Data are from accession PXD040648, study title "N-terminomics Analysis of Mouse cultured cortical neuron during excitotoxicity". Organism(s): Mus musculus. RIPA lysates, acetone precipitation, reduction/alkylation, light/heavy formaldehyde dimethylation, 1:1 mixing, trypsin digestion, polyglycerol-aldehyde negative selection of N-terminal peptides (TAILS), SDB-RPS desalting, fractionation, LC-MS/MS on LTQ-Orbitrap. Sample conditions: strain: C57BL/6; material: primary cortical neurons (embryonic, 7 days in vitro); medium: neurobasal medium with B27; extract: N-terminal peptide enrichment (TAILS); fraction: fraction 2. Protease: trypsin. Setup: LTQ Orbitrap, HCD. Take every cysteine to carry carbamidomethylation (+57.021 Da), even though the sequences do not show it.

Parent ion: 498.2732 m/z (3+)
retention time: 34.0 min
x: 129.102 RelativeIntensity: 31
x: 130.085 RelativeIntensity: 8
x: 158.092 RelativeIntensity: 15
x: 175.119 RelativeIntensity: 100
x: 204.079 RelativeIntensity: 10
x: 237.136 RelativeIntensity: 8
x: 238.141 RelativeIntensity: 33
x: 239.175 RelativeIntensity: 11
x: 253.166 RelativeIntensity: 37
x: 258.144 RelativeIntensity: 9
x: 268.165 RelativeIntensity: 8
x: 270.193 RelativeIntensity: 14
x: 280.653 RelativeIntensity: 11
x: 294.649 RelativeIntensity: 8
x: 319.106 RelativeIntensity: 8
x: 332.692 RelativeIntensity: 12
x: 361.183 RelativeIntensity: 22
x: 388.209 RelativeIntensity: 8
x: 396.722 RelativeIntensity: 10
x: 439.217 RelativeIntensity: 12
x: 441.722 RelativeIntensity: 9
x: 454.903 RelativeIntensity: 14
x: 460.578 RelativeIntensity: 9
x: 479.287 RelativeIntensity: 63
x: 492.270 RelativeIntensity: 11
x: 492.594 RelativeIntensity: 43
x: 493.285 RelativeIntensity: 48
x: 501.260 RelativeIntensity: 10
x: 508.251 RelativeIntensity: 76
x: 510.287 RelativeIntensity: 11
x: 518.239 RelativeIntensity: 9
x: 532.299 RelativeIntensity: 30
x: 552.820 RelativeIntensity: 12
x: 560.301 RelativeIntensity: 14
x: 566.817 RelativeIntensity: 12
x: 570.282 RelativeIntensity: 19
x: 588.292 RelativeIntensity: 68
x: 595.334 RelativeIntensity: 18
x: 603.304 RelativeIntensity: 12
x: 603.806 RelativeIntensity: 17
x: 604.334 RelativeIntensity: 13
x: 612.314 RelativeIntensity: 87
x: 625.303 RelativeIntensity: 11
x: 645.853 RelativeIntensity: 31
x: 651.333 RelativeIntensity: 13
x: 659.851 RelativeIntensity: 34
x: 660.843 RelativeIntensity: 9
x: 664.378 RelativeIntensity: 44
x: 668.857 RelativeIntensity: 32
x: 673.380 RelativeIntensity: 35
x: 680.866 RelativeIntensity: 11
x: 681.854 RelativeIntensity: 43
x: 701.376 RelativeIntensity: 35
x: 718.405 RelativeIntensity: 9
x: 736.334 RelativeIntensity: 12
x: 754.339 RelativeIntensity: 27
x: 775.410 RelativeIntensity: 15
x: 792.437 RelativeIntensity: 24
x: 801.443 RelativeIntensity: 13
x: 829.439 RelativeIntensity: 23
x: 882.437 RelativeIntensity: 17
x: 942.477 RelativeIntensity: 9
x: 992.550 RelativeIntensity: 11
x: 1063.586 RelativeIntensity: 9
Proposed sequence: LRCASIQK[Dimethyl]FGER
Confidence: 0.90
Chemical formula: C64H109N21O18S
Error: -0.2 ppm
Explained intensity: 70%
Backbone bonds with an ion: 11 of 11
Protein: Albumin (ALB, P02769)
Species: Bos taurus
Measured neutral mass: 1491.798 Da
Stretches of unproven order: none
Fragment annotation:
y1-NH3	158.09
y1	175.12
b2-NH3	253.17
b2	270.19
b5++	294.65
CAS internal	319.11
y5++	332.69
y3	361.18
y6-NH3++	388.21
y6++	396.72
y11+++	460.58
p-H2O+++	492.27
p-NH3+++	492.59
b8++	493.29
b4	501.26
y4	508.25
y9++	532.30
a5	560.30
b9++	566.82
b5-H2O	570.28
b5	588.29
b10++	595.33
y10-H2O++	603.30
y10-NH3++	603.81
y10++	612.31
b11-NH3++	651.33
b11++	659.85
y5	664.38
a6	673.38
y11-NH3++	681.85
b6	701.38
y6-NH3	775.41
y6	792.44
a7	801.44
b7	829.44
y8	992.55
y9	1063.59